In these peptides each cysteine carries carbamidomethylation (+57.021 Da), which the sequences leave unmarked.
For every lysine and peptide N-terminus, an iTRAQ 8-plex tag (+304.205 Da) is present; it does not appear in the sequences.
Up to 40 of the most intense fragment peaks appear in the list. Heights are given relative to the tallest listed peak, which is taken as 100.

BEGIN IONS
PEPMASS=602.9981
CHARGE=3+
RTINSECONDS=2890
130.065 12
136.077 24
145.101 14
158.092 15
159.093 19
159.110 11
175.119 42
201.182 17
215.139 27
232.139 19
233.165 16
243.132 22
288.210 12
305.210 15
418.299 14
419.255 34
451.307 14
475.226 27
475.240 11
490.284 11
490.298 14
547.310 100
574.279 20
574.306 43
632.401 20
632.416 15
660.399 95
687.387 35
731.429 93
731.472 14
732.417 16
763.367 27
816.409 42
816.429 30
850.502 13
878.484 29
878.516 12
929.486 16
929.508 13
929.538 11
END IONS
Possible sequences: {"NAGLAFIELVNEGR": "very strong"}
Calculated monoisotopic mass: 1805.9943 Da
Error: -12.0 ppm
Matched intensity: 63%
Bond coverage: 11 of 13
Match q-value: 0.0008
Protein: LPS responsive beige-like anchor protein (LRBA, A0ABI7YHW0)
Residues: 1871-1884
Species: Felis catus
Fragment assignments: 547.310 is b3 | 660.399 is b4 | 731.429 is b5 | 574.306 is y10++ | 175.119 is y1 | 687.387 is y6 | 419.255 is b1 | 816.429 is y7 | 215.139 is int(IE-CO) | 475.226 is y4 | 243.132 is int(IE) | 632.401 is a4 | 232.139 is y2 | 305.210 is cleaved tag | 158.092 is y1-NH3 | 490.298 is b2 | 929.508 is y8 | 878.516 is b6

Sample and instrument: This sample is of Felis catus origin. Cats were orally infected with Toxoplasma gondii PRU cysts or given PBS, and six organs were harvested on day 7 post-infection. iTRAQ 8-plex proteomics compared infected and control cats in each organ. Conditions of this sample: time: 7 days post-infection. The proteins were cleaved with trypsin. Instrument = TripleTOF 5600.